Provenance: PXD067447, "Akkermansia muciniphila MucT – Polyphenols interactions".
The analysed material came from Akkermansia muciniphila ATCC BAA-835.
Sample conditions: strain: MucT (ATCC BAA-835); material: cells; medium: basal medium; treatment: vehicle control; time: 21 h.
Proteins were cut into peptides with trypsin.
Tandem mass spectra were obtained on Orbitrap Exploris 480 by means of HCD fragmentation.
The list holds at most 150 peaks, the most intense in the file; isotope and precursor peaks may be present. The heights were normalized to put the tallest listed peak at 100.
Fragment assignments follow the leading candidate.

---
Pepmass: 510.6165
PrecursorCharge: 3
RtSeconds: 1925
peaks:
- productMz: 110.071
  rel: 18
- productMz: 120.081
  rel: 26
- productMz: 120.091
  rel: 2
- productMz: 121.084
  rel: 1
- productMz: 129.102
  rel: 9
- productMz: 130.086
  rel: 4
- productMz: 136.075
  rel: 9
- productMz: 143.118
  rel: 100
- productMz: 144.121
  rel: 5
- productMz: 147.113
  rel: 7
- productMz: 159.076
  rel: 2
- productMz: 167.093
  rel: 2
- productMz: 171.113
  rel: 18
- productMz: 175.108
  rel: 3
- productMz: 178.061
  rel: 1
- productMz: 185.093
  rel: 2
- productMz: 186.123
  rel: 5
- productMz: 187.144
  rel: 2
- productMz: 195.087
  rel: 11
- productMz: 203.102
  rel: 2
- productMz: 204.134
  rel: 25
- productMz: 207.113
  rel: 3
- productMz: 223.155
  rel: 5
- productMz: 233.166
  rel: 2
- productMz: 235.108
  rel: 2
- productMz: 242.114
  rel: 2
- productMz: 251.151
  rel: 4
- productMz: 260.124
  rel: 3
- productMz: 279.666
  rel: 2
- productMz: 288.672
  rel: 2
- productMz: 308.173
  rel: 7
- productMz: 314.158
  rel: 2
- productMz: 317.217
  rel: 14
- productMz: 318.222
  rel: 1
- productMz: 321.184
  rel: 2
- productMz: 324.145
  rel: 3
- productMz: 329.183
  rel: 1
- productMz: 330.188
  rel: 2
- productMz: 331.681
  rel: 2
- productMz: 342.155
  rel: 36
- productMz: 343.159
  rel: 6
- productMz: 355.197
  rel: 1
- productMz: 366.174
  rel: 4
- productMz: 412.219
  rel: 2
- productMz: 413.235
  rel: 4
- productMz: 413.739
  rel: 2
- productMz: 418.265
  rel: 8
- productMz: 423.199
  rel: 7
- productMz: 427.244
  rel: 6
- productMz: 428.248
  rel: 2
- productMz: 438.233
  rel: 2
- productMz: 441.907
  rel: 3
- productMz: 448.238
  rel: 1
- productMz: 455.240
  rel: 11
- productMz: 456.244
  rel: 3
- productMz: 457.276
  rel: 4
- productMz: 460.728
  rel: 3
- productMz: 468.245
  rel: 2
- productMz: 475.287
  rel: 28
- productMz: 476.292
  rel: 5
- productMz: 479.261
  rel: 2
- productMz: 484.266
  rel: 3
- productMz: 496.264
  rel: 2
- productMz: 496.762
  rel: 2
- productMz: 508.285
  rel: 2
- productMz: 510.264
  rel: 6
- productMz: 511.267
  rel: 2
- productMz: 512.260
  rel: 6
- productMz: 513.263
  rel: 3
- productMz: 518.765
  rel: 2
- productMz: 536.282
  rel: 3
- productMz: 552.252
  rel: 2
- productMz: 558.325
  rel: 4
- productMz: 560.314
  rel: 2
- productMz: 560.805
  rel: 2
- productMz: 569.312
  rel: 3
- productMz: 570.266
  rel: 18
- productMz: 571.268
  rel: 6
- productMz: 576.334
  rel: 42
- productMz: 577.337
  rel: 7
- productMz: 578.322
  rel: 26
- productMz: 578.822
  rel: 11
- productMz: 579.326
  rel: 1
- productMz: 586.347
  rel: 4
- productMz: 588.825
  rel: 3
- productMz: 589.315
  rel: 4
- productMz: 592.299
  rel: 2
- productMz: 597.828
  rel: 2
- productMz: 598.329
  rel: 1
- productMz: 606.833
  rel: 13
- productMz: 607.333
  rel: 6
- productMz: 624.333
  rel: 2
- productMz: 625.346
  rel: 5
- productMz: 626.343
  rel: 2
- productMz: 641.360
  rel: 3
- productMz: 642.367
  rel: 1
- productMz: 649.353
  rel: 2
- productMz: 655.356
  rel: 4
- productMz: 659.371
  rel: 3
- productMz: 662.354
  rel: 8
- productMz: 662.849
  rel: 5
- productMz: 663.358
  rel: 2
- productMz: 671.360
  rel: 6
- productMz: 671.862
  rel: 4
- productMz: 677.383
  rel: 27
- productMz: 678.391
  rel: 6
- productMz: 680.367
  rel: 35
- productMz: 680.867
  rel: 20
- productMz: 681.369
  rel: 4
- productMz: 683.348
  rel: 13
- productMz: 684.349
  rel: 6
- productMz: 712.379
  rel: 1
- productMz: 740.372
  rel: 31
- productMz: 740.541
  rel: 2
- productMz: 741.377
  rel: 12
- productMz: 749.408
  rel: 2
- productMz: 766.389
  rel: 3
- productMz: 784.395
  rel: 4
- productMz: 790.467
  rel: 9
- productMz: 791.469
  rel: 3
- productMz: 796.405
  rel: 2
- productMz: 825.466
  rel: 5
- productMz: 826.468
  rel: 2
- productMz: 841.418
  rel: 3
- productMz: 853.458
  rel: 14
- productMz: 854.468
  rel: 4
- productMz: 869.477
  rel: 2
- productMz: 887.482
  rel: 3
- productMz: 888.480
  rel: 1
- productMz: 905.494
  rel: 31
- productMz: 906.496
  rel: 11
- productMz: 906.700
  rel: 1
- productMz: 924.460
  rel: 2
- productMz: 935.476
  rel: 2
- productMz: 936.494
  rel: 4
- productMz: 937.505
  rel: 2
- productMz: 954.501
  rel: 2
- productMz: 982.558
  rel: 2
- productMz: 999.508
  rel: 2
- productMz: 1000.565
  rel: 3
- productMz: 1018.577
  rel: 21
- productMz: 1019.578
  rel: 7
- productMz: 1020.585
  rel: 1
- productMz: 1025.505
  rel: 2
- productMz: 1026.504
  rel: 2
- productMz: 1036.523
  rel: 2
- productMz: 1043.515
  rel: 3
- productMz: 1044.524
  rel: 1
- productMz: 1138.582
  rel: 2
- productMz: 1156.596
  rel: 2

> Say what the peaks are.
147.113  y(1)
204.134  y(2)
317.217  y(3)
418.265  y(4)
475.287  y(5)
576.334  y(6)
288.672  y(6)^2
677.383  y(7)
790.467  y(8)
905.494  y(9)
1018.577  y(10)
578.322  y(11)^2
606.833  y(12)^2
680.367  y(13)^2
171.113  b(2)
512.260  b(5)
625.346  b(6)
740.372  b(7)
853.458  b(8)
954.501  b(9)
129.102  y(1)-H2O
130.086  y(1)-NH3
186.123  y(2)-H2O
457.276  y(5)-H2O
558.325  y(6)-H2O
279.666  y(6)-H2O^2
659.371  y(7)-H2O
330.188  y(7)-H2O^2
887.482  y(9)-H2O
1000.565  y(10)-H2O
569.312  y(11)-H2O^2
597.828  y(12)-H2O^2
671.360  y(13)-H2O^2
936.494  b(9)-H2O
143.118  a(2)
484.266  a(5)
712.379  a(7)
825.466  a(8)
159.076  internal-TG
167.093  internal-GH-CO
175.108  internal-TT-CO
185.093  internal-TT-H2O
195.087  internal-GH
203.102  internal-TT
223.155  internal-HI-CO
242.114  internal-TTG-H2O
251.151  internal-HI
260.124  internal-TTG
308.173  internal-GHI
329.183  internal-GTLG
342.155  internal-FGH
366.174  internal-HID
423.199  internal-GHID
455.240  internal-LFGH
479.261  internal-HIDI
110.071  immonium H
120.081  immonium F
121.084  immonium F 13C
144.121  a(2) 13C
318.222  y(3) 13C
343.159  internal-FGH 13C
456.244  internal-LFGH 13C
476.292  y(5) 13C
513.263  b(5) 13C
577.337  y(6) 13C
578.822  y(11)^2 13C
579.326  y(11)^2 13C2
598.329  y(12)-H2O^2 13C
607.333  y(12)^2 13C
671.862  y(13)-H2O^2 13C
678.391  y(7) 13C
680.867  y(13)^2 13C
681.369  y(13)^2 13C2
741.377  b(7) 13C
791.469  y(8) 13C
826.468  a(8) 13C
854.468  b(8) 13C
888.480  y(9)-H2O 13C
906.496  y(9) 13C
937.505  b(9)-H2O 13C
1019.578  y(10) 13C
1020.585  y(10) 13C2

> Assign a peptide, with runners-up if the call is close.
GLFGHIDITTGTLGK
P(correct): 0.99
Probable second peptide in the scan: YALFTGEYPWRK (3+, m/z 510.93): b(2) 235.108, y(4) 586.347, y(5) 749.408, y(7) 935.476, y(8) 1036.523